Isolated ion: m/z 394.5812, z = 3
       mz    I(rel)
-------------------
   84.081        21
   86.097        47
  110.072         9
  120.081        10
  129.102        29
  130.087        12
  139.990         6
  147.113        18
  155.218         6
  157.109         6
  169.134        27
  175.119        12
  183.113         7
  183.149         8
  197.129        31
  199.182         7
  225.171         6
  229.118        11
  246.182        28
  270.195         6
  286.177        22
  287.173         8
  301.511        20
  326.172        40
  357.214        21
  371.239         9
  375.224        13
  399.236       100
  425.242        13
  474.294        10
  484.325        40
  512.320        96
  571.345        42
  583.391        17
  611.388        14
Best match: RLELVPVEVK
Reliability: 0.99
Alternatives: none close
Formula: C54H96N14O15
Calculated mass: 1180.7180 Da
Precursor error: +3.2 ppm
Backbone bonds with an ion: 8 of 9
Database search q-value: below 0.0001
Source protein: SMI1/KNR4 family protein (OGH68_14430, A0ABY6I6L0)
Measured neutral mass: 1180.722 Da
Residues whose order the peaks leave open: R1-L2
Identified fragments: b3+ (399.236); b4+ (512.320); Imm-L/I (86.097); y5+ (571.345); a4+ (484.325); internal PVE (326.172); internal VP (197.129); y1-H2O+ (129.102); y2+ (246.182); internal VP-CO (169.134); y5++ (286.177); Imm-K-NH3 (84.081); y3-H2O+ (357.214); y1+ (147.113); a5+ (583.391); b5+ (611.388); y3+ (375.224); internal VPVE (425.242); y1-NH3+ (130.087); internal VE (229.118); y4+ (474.294); a3+ (371.239); b2+ (270.195)

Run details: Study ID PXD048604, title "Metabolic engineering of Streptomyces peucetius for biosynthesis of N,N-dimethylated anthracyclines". Organism(s): Streptomyces peucetius subsp. caesius. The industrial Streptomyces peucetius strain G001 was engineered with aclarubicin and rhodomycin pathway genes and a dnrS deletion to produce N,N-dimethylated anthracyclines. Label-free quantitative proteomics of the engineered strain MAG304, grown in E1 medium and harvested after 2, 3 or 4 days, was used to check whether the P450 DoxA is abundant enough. The digest was prepared with trypsin. The mass spectrometer used was Q Exactive HF, with HCD as the fragmentation method.